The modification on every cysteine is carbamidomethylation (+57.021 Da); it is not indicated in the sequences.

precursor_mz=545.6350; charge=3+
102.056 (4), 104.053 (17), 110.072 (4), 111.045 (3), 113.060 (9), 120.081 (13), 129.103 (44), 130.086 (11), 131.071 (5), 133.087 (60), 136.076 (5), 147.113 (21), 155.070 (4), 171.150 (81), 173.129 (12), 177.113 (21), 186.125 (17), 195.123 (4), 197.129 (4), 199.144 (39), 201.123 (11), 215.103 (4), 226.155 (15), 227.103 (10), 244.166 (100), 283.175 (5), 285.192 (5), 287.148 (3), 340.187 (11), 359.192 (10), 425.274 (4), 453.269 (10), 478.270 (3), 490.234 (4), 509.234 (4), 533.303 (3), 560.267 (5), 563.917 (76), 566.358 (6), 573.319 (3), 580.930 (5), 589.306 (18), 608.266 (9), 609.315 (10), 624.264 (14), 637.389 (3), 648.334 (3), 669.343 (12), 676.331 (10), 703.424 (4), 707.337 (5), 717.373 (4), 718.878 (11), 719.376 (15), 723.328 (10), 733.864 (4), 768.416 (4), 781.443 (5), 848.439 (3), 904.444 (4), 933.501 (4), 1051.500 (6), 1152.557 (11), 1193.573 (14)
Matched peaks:
y1 +K: 147.113
y2 +P: 244.166
y3 +D: 359.192
y4 +M: 490.234
y5 +V: 589.306
y8 +DSI: 904.444
y9 +F: 1051.500
y10 +T: 1152.557
y12 2+ +GK: 669.343
y13 2+ +V: 718.878
y14 2+ +V: 768.416
b2 +VV: 199.144
b9: 933.501
y1-H2O: 129.103
y1-NH3: 130.086
y2-H2O: 226.155
b6-H2O: 566.358
a2: 171.150
internal-SI-CO: 173.129
internal-GK: 186.125
internal-SI: 201.123
internal-VGK: 285.192
imm(M): 104.053
imm(F): 120.081
y13 2+ isotope: 719.376
Candidate: VVVGKTFDSIVMDPK
Estimated confidence: 99%
Lower-ranked matches: none close
Monoisotopic mass: 1633.8749 Da | Mass error: +5.0 ppm | Backbone bonds with an ion: 12 of 14 | Protein's organism: Homo sapiens | Precursor neutral mass: 1633.883 Da

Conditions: The sample originates from Homo sapiens. Conditions of this sample: material: colorectal tissue, microdissected cells (FFPE); clinical group: adenoma. Enzyme used for proteolysis: trypsin. The fragmentation method was HCD.